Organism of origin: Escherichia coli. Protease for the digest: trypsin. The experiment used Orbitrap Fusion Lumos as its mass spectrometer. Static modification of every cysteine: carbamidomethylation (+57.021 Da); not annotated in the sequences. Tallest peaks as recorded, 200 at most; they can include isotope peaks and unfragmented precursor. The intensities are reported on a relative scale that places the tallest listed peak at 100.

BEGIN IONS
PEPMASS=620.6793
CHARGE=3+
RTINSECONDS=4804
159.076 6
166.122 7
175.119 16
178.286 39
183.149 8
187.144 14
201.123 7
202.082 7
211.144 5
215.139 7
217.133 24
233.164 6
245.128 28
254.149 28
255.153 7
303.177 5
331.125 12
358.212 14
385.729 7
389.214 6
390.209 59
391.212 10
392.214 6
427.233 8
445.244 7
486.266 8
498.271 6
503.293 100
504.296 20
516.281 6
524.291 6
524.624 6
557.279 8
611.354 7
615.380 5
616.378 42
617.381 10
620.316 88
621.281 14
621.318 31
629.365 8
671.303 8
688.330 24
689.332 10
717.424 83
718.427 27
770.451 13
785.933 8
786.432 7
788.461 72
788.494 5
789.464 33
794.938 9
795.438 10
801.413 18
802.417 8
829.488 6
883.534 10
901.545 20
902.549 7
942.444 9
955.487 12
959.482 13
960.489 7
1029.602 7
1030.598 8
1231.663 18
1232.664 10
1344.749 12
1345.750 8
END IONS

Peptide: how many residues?
Residue count: 17.

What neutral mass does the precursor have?
M = (m/z − 1.00728) × 3 = 1859.016 Da.

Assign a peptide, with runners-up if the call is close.
ASLPFISNELATLISQR
Match confidence: very high

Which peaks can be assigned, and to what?
175.119 y1, 303.177 y2, 390.209 y3, 503.293 y4, 616.378 y5, 717.424 y6, 788.461 y7, 901.545 y8, 1030.598 y9, 1231.663 y11, 1344.749 y12, 794.938 y14(2+), 159.076 b2, 516.281 b5, 629.365 b6, 959.482 b9, 486.266 y4-NH3, 770.451 y7-H2O, 385.729 y7-H2O(2+), 883.534 y8-H2O, 785.933 y14-H2O(2+), 254.149 b3-H2O, 498.271 b5-H2O, 611.354 b6-H2O, 183.149 internal-LP-CO, 187.144 internal-TL-CO, 201.123 internal-SL, 202.082 internal-SN, 211.144 internal-LP, 215.139 internal-TL, 217.133 internal-PF-CO, 245.128 internal-PF, 331.125 internal-SNE, 358.212 internal-LPF, 445.244 internal-SLPF, 688.330 internal-PFISNE, 255.153 b3-H2O M+1, 391.212 y3 M+1, 504.296 y4 M+1, 617.381 y5 M+1, 689.332 internal-PFISNE M+1, 718.427 y6 M+1, 786.432 y14-H2O(2+) M+1, 789.464 y7 M+1, 795.438 y14(2+) M+1, 902.549 y8 M+1, 960.489 b9 M+1, 1232.664 y11 M+1, 1345.750 y12 M+1

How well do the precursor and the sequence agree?
Calculated m/z: 620.6790; error: +0.4 ppm.

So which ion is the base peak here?
The peak at m/z 503.293 comes from y4, that is, the last 4 residues (ISQR), charge 1+.

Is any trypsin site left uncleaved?
No, none.